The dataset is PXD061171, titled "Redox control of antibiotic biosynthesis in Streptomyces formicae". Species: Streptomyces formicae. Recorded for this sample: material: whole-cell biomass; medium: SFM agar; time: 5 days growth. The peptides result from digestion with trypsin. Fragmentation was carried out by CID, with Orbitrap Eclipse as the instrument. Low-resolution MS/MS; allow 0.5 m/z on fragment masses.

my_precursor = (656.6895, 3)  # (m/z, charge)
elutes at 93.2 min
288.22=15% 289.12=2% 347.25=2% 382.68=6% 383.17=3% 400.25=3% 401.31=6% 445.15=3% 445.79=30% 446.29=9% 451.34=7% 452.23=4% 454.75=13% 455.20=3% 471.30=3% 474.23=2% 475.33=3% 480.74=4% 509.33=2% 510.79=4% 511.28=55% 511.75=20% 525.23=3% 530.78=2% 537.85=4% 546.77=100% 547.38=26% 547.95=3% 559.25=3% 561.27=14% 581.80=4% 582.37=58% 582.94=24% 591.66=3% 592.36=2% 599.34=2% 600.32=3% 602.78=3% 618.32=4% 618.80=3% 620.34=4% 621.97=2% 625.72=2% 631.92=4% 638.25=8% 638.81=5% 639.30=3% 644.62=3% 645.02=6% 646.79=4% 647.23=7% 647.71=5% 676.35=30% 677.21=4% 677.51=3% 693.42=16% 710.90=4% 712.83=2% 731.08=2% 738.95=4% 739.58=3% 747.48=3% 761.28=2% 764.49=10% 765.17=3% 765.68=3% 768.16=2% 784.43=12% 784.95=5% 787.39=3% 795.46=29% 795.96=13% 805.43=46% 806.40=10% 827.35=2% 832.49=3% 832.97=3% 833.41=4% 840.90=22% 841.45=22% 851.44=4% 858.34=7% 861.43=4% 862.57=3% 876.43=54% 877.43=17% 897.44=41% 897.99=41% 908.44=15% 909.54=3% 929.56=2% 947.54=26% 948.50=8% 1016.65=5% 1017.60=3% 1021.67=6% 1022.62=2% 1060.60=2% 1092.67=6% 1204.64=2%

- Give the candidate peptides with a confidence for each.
    (tmtpro)-GLAFASGLAAEDC(cam)LLR | 99%

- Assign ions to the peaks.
  y2 at 288.22 | y3 at 401.31 | y4 at 561.27 | y5 at 676.35 | y6 at 805.43 | y7 at 876.43 | y8 at 947.54 | y9 at 1060.60 | y9++ at 530.78 | y10++ at 559.25 | y11 at 1204.64 | y11++ at 602.78 | y12++ at 638.25 | b2 at 475.33 | b4 at 693.42 | b5 at 764.49 | b6 at 851.44 | b7 at 908.44 | b7++ at 454.75 | b8 at 1021.67 | b8++ at 511.28 | b9 at 1092.67 | b9++ at 546.77 | b10++ at 582.37 | b13++ at 784.43 | b14++ at 840.90 | b15++ at 897.44 | y6-H2O at 787.39 | y5 isotope at 677.21 | y6 isotope at 806.40 | y7 isotope at 877.43 | b7 isotope at 909.54 | y8 isotope at 948.50 | b8 isotope at 1022.62

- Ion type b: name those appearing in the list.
  b2, b4, b5, b6, b7, b8, b9, b10, b13, b14 and b15.